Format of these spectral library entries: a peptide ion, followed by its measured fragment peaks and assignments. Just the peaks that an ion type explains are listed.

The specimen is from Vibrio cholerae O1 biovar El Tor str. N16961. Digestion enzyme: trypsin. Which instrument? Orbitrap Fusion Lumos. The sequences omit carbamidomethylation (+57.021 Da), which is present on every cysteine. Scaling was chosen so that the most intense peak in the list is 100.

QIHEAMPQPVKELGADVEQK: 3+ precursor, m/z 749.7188
[110.0716, 46](imm. H)  [129.1026, 100](y1-H2O)  [147.1131, 34](y1)  [169.1338, 41](internal PV-CO)  [197.1287, 37](internal PV)  [214.1553, 58](a2)
[226.1189, 68](internal PQ)  [257.1611, 35](y2-H2O)  [258.1444, 60](y2-NH3)  [267.1092, 29](internal HE)  [275.1719, 49](y2)  [362.1817, 33](b3-NH3)
[379.2104, 30](b3)  [386.2043, 33](y3-H2O)  [469.1863, 35](internal HEAM)  [491.2262, 34](b4-NH3)  [503.2829, 47](y4)  [561.2789, 31](b5-H2O)
[562.2638, 85](b5-NH3)  [579.2889, 36](b5)  [656.8595, 29](y12 2+)  [669.3387, 24](y18 3+)  [692.3198, 49](b6-H2O)  [693.3062, 74](b6-NH3)
[710.3301, 74](b6)  [744.0482, 42](p-NH3 3+)  [746.3690, 76](y7)  [769.4153, 29](y14 2+)  [859.4536, 59](y8)  [917.4308, 37](b8-H2O)
[918.4216, 51](b8-NH3)  [970.4850, 25](y9-H2O)  [988.4949, 69](y9)  [1003.5085, 28](y18 2+)  [1116.5907, 78](y10)  [1312.7134, 61](y12)
Reliability: 99%

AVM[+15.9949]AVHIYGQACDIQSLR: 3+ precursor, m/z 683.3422
[101.0713, 32](imm. Q)  [110.0716, 47](imm. H)  [136.0759, 46](imm. Y)  [143.1181, 100](a2)  [171.1131, 44](b2)  [173.1287, 50](internal SL-CO)
[175.1193, 67](y1)  [201.1237, 70](internal SL)  [375.2373, 47](y3)  [488.2545, 37](b5)  [503.2955, 64](y4)  [616.3801, 61](y5)
[625.3144, 36](b6)  [731.4058, 85](y6)  [891.4338, 85](y7)  [962.4727, 73](y8)  [1147.5659, 38](y10)  [1310.6141, 43](y11)
Reliability: 99%

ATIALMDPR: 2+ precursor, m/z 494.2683
[173.0925, 7](b2)  [175.1191, 12](y1)  [268.1660, 19](b3-H2O)  [272.1721, 100](y2)  [286.1773, 6](b3)  [631.3245, 14](y5)
[702.3608, 24](y6)  [815.4471, 8](y7)
Reliability: 99%

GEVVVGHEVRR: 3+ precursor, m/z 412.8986
[110.0711, 12](imm. H)  [159.0763, 54](a2)  [171.1487, 29](internal VV-CO)  [175.1184, 30](y1)  [187.0717, 46](b2)  [199.1441, 13](internal VV)
[286.1399, 11](b3)  [340.1854, 10](y5-NH3 2+)  [368.6971, 14](y6-NH3 2+)  [377.2086, 32](y6 2+)  [426.7427, 100](y7 2+)  [476.2775, 86](y8 2+)
[525.8113, 67](y9 2+)
Reliability: 99%